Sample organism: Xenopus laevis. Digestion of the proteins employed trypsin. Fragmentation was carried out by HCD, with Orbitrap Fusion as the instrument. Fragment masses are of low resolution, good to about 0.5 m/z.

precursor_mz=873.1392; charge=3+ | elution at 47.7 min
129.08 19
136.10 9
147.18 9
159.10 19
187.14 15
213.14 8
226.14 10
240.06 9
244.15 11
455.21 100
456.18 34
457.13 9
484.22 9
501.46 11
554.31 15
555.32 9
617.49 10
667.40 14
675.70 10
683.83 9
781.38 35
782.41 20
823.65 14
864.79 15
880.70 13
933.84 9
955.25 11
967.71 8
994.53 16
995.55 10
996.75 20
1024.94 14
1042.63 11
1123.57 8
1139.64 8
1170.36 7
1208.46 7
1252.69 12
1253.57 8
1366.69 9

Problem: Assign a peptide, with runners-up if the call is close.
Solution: SVSNLQKPTPSINQENVNLVPGGPK
Estimated confidence: 99%

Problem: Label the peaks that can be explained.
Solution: 455.21 -> y_5; 781.38 -> y_8; 456.18 -> y_5 M+1; 782.41 -> y_8 M+1; 159.10 -> a_2; 129.08 -> y_1-H2O; 994.53 -> y_10; 554.31 -> y_6; 187.14 -> b_2; 667.40 -> y_7; 880.70 -> y_9; 1252.69 -> b_12; 244.15 -> y_2; 226.14 -> y_2-H2O; 617.49 -> y_12-H2O++; 995.55 -> y_10 M+1; 683.83 -> b_13++ or y_13++; 147.18 -> y_1; 1366.69 -> b_13; 484.22 -> b_5-NH3; 1139.64 -> b_11; 1253.57 -> b_12 M+1; 1123.57 -> y_11